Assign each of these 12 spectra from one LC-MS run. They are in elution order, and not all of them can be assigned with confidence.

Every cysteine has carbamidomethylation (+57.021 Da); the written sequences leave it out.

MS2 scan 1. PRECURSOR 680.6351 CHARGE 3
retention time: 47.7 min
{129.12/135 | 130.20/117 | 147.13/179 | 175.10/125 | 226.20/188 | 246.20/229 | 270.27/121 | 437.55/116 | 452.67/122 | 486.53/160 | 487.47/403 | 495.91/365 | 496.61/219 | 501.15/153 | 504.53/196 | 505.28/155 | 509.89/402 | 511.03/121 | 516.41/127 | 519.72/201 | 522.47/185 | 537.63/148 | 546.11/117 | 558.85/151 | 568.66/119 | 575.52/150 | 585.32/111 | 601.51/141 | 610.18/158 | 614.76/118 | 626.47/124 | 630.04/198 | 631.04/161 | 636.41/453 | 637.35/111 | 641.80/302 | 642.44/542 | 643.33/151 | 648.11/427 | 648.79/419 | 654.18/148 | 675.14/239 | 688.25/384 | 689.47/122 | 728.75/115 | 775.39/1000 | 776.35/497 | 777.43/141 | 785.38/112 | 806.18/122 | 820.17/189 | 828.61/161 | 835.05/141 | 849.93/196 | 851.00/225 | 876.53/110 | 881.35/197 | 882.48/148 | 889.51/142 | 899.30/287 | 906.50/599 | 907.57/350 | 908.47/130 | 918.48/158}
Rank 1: ENANS[Phospho]RSSAHMSSNAIQR (confidence 45%) / ENANSRSS[Phospho]AHMSSNAIQR (confidence 30%) / ENANSRS[Phospho]SAHMSSNAIQR (confidence 20%)
These differ only in where the modification sits.
Peak identities (top candidate):
ion	m/z
y1	175.10
y4	487.47
b15-H3PO4+++	509.89
y9++	522.47
y11++ or y5	601.51
parent-H3PO4+++	648.11
y6	688.25
y7	775.39
y7 13C	776.35
y16++ or b9-H3PO4	899.30
y8	906.50
y8 13C	907.57

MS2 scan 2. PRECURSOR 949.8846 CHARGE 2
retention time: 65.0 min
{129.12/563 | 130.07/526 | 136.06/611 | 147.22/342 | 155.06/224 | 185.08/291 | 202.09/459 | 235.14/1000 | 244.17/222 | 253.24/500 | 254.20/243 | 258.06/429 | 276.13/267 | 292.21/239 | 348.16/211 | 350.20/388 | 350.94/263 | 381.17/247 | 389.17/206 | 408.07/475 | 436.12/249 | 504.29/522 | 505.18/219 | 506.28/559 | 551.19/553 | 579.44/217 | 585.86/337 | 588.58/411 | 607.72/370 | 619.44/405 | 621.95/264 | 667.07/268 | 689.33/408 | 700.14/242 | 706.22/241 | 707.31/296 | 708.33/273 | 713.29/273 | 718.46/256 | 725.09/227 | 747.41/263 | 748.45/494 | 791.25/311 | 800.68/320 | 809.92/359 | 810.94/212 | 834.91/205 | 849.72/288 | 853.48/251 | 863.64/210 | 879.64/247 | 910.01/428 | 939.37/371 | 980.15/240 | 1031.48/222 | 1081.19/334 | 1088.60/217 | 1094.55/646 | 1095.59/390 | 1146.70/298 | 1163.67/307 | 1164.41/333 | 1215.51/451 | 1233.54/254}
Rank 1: SNPHDS[Phospho]SPSYQDDLEK (confidence 45%) / SNPHDSS[Phospho]PSYQDDLEK (confidence 40%) / SNPHDSSPS[Phospho]YQDDLEK (confidence 10%)
These differ only in where the modification sits.
Peak identities (top candidate):
ion	m/z
y1-H2O	129.12
Imm-Y	136.06
y1	147.22
b2-NH3	185.08
b2	202.09
y2	276.13
y3	389.17
b4	436.12
y4	504.29
y4 13C	505.18
b5	551.19
y5	619.44
b6-H2O	700.14
b7-H3PO4	707.31
b6	718.46
y6	747.41
y14-H3PO4++ or y13++	800.68
y14++	849.72
y9	1094.55
y9 13C	1095.59

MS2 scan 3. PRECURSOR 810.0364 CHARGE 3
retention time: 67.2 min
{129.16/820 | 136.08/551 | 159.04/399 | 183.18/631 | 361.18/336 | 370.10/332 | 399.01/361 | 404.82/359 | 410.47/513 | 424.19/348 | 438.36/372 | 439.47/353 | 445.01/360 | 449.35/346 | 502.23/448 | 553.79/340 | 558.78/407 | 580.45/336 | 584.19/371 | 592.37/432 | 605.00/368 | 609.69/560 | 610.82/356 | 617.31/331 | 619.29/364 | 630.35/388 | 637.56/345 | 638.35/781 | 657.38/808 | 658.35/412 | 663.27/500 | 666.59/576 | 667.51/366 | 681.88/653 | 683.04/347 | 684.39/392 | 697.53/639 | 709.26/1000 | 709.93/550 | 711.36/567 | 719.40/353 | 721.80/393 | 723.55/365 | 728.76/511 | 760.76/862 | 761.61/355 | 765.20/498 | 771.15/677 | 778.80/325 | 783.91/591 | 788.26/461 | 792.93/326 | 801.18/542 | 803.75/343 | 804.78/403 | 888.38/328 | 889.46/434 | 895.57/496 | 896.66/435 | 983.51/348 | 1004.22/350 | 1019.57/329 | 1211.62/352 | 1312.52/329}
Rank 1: RS[Phospho]DSGVHSPITDNSSVASSTTSR (confidence 50%) / RSDS[Phospho]GVHSPITDNSSVASSTTSR (confidence 45%)
These differ only in where the modification sits.
Peak identities (top candidate):
ion	m/z
a1	129.16
b8-H3PO4++ or y8++	404.82
b9++	502.23
b10++	558.78
b11++	609.69
y6	638.35
y7	709.26
y9	895.57
y12	1211.62
y13	1312.52

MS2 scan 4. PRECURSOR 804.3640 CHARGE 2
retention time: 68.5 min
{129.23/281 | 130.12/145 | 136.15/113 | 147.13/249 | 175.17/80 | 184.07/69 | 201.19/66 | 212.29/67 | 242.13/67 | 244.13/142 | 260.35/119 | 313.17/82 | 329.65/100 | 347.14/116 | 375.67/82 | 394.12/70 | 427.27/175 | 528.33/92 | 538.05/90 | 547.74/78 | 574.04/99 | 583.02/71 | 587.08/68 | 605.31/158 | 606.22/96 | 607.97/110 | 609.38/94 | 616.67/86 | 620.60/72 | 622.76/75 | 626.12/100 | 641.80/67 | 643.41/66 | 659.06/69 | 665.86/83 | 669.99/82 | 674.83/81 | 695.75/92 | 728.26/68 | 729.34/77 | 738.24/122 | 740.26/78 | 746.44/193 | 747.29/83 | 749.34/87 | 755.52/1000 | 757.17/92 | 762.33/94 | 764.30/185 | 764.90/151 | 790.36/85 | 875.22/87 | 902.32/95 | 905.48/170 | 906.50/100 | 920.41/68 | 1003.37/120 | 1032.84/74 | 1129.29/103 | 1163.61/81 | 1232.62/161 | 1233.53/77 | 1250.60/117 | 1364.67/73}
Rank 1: RSS[Phospho]NYSLDGSNSLK (confidence 85%) / RS[Phospho]SNYSLDGSNSLK (confidence 10%) / RSSNYS[Phospho]LDGSNSLK (confidence 5%)
These differ only in where the modification sits.
Chemical formula: C62H103N20O28P
Peak identities (top candidate):
ion	m/z
a1 or y1-H2O	129.23
Imm-Y	136.15
y1	147.13
y2-H2O	242.13
b2	244.13
b3-H3PO4	313.17
y3	347.14
b3-NH3	394.12
b4-H3PO4	427.27
y6	605.31
b12++	674.83
parent-H3PO4++	755.52
b6-H2O	757.17
b7-H3PO4	790.36
b8-H3PO4	905.48
b8-H3PO4 13C	906.50
y9	920.41
b8	1003.37
b11-H3PO4	1163.61
b12-H3PO4	1250.60
y12	1364.67

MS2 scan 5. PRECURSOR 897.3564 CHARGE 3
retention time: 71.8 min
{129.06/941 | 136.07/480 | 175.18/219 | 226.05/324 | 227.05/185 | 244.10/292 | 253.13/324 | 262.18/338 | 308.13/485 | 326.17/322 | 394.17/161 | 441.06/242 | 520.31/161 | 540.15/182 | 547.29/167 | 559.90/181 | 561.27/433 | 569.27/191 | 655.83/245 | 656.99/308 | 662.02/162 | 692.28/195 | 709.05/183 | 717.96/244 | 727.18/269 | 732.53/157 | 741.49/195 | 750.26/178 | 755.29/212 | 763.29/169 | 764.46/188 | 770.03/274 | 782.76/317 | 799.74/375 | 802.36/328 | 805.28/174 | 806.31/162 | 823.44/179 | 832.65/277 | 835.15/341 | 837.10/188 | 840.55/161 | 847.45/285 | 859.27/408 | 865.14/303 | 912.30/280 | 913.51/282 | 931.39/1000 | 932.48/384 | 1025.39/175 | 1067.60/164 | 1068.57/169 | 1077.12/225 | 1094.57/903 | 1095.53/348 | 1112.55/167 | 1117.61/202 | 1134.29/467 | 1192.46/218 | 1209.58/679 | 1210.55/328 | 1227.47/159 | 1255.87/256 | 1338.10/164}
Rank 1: GMHDNNGADLDDKDYGS[Phospho]EDEAVSR (confidence 99%)
Chemical formula: C103H157N32O49PS
Peak identities:
ion	m/z
Imm-Y	136.07
y1	175.18
y2-H2O	244.10
y2	262.18
b3-H2O	308.13
b3	326.17
b4	441.06
y5	561.27
y17+++	655.83
b13++	692.28
y13-H3PO4++	727.18
b14++	750.26
y7	805.28
parent-H3PO4+++	865.14
b9	912.30
y9-H3PO4	931.39
y9-H3PO4 13C	932.48
b10	1025.39
y19++	1068.57
y10-H3PO4	1094.57
y10-H3PO4 13C	1095.53
a11	1112.55
y21-H3PO4++	1134.29
y10	1192.46
b23-H3PO4++ or y11-H3PO4	1209.58

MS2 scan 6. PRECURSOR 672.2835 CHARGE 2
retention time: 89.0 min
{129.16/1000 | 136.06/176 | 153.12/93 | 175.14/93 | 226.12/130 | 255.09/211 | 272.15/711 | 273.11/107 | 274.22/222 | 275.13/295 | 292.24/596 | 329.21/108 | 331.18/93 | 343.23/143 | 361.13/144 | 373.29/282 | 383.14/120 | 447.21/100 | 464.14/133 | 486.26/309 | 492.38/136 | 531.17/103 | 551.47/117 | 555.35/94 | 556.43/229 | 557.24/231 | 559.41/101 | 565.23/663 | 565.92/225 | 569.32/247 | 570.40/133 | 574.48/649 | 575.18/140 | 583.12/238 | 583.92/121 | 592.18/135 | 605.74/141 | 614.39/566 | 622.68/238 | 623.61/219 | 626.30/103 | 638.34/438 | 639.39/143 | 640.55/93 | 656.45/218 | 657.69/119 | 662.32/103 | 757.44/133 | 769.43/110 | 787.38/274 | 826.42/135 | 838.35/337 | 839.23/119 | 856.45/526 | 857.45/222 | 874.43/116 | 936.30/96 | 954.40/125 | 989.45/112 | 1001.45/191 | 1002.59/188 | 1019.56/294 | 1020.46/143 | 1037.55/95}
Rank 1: KYS[Phospho]MST[Phospho]LTPR (confidence 65%) / KYS[Phospho]MS[Phospho]TLTPR (confidence 25%) / KYS[Phospho]MSTLT[Phospho]PR (confidence 10%)
These differ only in where the modification sits.
Peak identities (top candidate):
ion	m/z
Imm-Y	136.06
y1	175.14
y2-NH3	255.09
y2	272.15
b2-H2O	274.22
b2-NH3	275.13
b2	292.24
b3-H3PO4	361.13
y3	373.29
y4	486.26
b4-H3PO4	492.38
y5-H3PO4	569.32
y6-H3PO4	656.45
y7-H3PO4	787.38
y8-H3PO4 or b7-NH3	954.40

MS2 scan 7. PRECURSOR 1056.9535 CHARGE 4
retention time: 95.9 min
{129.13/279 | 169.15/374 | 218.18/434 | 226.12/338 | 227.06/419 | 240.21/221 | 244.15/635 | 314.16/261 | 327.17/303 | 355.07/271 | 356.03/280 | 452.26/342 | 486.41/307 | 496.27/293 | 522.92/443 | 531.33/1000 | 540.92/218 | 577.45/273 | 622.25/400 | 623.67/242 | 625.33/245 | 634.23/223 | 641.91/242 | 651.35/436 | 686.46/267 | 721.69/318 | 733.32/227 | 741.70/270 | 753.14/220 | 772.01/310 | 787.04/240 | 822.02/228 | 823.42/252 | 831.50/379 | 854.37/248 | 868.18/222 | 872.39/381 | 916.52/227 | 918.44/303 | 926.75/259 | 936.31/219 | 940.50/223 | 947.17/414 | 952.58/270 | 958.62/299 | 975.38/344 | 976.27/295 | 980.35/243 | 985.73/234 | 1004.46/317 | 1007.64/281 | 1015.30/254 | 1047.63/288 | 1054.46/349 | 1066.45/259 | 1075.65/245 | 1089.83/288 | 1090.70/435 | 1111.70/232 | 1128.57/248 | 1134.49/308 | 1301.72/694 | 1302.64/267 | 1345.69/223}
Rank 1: ENEPVAEVADENKM[Oxidation]PEDTTDVEQVAS[Phospho]PNDNESNPSEAK (confidence 65%) / ENEPVAEVADENKM[Oxidation]PEDT[Phospho]TDVEQVASPNDNESNPSEAK (confidence 15%) / ENEPVAEVADENKM[Oxidation]PEDTT[Phospho]DVEQVASPNDNESNPSEAK (confidence 10%)
These differ only in where the modification sits.
Peak identities (top candidate):
ion	m/z
y1-H2O	129.13
y2	218.18
b2-H2O	226.12
b2	244.15
b3-H2O	355.07
b4-H2O	452.26
y5	531.33
b6-H2O	622.25
y12++	651.35
b14++	787.04
y9	975.38
b10	1054.46
y10	1090.70
y12	1301.72
y12 13C	1302.64

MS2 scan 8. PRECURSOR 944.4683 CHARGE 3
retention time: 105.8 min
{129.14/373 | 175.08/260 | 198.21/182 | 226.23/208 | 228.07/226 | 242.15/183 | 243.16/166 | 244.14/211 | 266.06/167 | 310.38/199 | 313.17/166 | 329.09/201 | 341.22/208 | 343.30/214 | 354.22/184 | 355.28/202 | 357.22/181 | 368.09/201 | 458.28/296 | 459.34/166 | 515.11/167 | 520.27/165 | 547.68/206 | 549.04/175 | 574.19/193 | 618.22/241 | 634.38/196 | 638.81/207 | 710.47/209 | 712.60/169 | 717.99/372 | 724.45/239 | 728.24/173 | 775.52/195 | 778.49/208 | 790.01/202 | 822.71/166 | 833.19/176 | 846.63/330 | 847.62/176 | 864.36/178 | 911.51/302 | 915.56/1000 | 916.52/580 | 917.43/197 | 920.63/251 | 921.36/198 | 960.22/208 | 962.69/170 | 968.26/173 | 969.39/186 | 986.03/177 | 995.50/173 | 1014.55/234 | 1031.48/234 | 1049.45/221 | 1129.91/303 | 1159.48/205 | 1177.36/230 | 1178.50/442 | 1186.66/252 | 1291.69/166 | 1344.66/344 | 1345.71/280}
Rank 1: NEQNLEPSS[Phospho]PVLVSATAVPAESKPMR (confidence 45%) / NEQNLEPSSPVLVS[Phospho]ATAVPAESKPMR (confidence 35%) / NEQNLEPS[Phospho]SPVLVSATAVPAESKPMR (confidence 5%) / another sequence or form (confidence 15%)
These differ only in where the modification sits.
Peak identities (top candidate):
ion	m/z
y1	175.08
b2	244.14
b3-H2O	354.22
y8++ or a4	458.28
y5	618.22
b6	728.24
y8	915.56
y8 13C	916.52
y9	1014.55
b10-NH3	1159.48
y11	1186.66
y13	1344.66
y13 13C	1345.71

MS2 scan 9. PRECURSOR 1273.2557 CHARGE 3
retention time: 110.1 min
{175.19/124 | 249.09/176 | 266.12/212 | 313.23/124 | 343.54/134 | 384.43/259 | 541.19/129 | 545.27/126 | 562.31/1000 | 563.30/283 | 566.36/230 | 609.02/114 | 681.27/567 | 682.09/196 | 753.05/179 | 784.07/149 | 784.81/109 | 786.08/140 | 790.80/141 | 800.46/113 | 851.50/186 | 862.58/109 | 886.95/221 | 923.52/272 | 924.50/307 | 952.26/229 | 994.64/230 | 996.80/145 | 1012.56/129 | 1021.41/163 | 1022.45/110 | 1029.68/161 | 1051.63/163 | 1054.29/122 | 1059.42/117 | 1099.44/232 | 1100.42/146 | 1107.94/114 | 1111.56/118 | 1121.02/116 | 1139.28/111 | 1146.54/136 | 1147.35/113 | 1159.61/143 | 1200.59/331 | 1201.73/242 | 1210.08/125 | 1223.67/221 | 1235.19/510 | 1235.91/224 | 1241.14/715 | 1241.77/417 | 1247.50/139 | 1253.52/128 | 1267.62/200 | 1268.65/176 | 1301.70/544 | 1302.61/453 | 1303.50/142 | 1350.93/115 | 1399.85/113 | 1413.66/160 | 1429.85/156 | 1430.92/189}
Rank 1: IRNIS[Phospho]DLEAGTDTNDIDNTIHQTTFTSSDGTTQR (confidence 95%)
Chemical formula: C152H246N47O66P; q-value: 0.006
Peak identities:
ion	m/z
y1	175.19
b3	384.43
y5-NH3	545.27
y5	562.31
y5 13C	563.30
b5-H3PO4	566.36
b6-H3PO4	681.27
b6-H3PO4 13C	682.09
y14++	784.07
b14++	790.80
y8	851.50
b8-H3PO4	923.52
y9	952.26
b9-H3PO4	994.64
b8	1021.41
b8 13C	1022.45
b10-H3PO4	1051.63
y10	1099.44
y10 13C	1100.42
y30+++	1107.94
y11	1200.59
y11 13C	1201.73
b22-H3PO4++	1210.08
y33+++	1235.91
y12	1301.70
y12 13C	1302.61
y13	1429.85

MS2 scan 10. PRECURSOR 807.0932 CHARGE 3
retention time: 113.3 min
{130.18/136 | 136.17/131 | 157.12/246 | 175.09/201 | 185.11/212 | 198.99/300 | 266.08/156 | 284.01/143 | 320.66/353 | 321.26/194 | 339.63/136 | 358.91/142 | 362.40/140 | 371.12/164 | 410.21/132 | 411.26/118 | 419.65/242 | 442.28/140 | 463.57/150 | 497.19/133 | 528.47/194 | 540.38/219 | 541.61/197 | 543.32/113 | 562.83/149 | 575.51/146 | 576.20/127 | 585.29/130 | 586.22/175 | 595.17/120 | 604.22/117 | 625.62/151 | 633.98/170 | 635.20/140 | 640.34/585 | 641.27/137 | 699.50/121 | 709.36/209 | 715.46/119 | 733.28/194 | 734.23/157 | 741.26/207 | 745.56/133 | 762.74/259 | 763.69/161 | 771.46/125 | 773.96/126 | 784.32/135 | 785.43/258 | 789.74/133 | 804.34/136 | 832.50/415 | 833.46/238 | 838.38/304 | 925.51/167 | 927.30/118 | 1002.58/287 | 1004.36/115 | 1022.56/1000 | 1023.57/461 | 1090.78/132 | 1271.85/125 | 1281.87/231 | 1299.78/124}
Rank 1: RYSLNVVTS[Phospho]PSIPSPTPSAPIR (confidence 70%) / RYSLNVVT[Phospho]SPSIPSPTPSAPIR (confidence 15%) / RYSLNVVTSPS[Phospho]IPSPTPSAPIR (confidence 10%)
These differ only in where the modification sits.
Peak identities (top candidate):
ion	m/z
Imm-Y	136.17
y1-H2O	157.12
y1	175.09
y6++	320.66
y5	543.32
y6	640.34
y6 13C	641.27
b12++	699.50
b6	733.28
y7	741.26
y15-H3PO4++	745.56
b7	832.50
b7 13C	833.46
y8	838.38
y9	925.51
b9-H3PO4	1002.58
y10	1022.56
y10 13C	1023.57

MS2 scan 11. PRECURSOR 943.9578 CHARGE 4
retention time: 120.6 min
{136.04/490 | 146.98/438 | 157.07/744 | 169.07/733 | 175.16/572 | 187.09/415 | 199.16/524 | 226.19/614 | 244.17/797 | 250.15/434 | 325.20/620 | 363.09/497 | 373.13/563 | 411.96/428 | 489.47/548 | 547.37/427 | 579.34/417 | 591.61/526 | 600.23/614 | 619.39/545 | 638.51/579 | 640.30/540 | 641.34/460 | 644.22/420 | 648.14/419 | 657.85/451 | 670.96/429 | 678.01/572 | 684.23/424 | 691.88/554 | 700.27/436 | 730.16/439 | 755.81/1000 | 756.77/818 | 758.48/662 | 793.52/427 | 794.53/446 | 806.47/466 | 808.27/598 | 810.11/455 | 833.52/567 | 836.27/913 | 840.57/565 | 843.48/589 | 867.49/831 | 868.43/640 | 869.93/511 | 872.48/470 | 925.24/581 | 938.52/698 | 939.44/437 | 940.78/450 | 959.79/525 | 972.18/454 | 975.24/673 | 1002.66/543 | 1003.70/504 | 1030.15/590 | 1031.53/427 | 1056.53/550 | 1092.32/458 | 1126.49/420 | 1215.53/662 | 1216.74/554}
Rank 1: NS[Phospho]PAFPTHSASITPQPLAS[Phospho]PTPVVNYANITSAHPK (confidence 40%) / NSPAFPTHSAS[Phospho]ITPQPLAS[Phospho]PTPVVNYANITSAHPK (confidence 10%) / NSPAFPTHSASIT[Phospho]PQPLAS[Phospho]PTPVVNYANITSAHPK (confidence 10%) / another sequence or form (confidence 40%)
These differ only in where the modification sits.
Peak identities (top candidate):
ion	m/z
Imm-Y	136.04
y1	146.98
y2	244.17
y6	640.30
y8	867.49
y9	938.52
y9 13C	939.44
y11	1215.53

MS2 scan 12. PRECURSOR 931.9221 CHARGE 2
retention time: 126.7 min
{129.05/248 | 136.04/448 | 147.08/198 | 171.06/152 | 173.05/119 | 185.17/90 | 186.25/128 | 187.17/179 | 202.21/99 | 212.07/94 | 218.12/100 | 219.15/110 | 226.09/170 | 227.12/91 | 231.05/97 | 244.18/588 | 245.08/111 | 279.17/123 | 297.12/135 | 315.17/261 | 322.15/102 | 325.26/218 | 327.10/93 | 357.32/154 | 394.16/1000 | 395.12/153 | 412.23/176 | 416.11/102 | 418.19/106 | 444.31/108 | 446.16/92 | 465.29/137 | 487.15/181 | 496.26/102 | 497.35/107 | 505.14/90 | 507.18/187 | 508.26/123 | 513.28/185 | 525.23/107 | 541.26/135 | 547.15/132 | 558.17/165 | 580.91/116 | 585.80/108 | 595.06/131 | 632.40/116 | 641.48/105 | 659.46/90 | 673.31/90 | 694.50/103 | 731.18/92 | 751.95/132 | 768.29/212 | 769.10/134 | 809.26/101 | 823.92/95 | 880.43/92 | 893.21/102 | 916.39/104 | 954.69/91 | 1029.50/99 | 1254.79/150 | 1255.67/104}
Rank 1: YDDVS[Phospho]SSNFPLNSIPK (confidence 40%) / YDDVSS[Phospho]SNFPLNSIPK (confidence 30%) / YDDVSSS[Phospho]NFPLNSIPK (confidence 25%)
These differ only in where the modification sits.
Peak identities (top candidate):
ion	m/z
y1-H2O	129.05
y1	147.08
y2-H2O	226.09
y2	244.18
b2	279.17
y3	357.32
b3	394.16
b3 13C	395.12
y4	444.31
a4	465.29
y5-NH3	541.26
y5	558.17
y7	768.29
y7 13C	769.10
y9	1029.50

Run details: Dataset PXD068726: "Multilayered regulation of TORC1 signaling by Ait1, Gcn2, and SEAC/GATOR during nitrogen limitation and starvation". In terms of species, the sample is from Saccharomyces cerevisiae. Proteins reduced/alkylated (TCEP, iodoacetamide), digested with LysC then trypsin, C18 desalted, phosphopeptides enriched with Ti(IV)-IMAC (flow-through kept for total protein); label-free LC-MS/MS on Orbitrap Fusion Lumos. The peptides come from proteins digested with trypsin. Acquisition instrument: Orbitrap Fusion Lumos. Fragment m/z values are accurate only to about 0.5.